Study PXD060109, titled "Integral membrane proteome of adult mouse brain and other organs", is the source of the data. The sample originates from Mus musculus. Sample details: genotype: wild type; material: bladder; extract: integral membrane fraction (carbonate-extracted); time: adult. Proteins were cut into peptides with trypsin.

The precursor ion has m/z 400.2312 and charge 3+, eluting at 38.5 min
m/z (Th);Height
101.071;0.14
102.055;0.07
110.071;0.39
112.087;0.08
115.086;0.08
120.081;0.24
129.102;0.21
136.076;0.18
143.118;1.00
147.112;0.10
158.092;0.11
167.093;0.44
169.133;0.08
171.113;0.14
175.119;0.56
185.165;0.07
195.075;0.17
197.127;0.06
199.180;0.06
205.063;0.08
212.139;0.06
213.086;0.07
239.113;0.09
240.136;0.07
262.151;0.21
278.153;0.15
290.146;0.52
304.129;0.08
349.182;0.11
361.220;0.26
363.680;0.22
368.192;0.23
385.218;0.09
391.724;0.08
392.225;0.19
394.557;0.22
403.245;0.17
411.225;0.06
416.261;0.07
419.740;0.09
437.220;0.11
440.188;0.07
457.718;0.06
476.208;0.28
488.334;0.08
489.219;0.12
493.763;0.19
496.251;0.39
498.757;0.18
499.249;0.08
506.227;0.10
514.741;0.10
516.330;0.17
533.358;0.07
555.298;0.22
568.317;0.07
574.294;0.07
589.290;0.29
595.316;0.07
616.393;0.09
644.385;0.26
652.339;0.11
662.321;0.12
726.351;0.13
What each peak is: 175.119: y1, 262.151: y2, 361.220: y3, 555.298: y4, 278.153: y4^2, 403.245: b3, 516.330: b4, 644.385: b5, 419.740: b6^2, 158.092: y1-NH3, 120.081: b2-NH3^2, 411.225: b6-NH3^2, 488.334: a4, 616.393: a5, 394.557: p-NH3^3, 101.071: Imm-Q, 110.071: Imm-H, 112.087: Imm-R-NH3
What it could be:
* RVFLQH(cam)VSR (prob. 90%)
Modifications: carbamidomethylation on H6
Chemical formula: C53H87N19O13
Calculated monoisotopic mass: 1197.6731 Da
Precursor mass error: -1.1 ppm
Share of listed intensity explained: 33%
Backbone bonds with an ion: 6 of 8
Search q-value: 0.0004
Taxon: Mus musculus
Order not fixed by the main ion series: R1-F3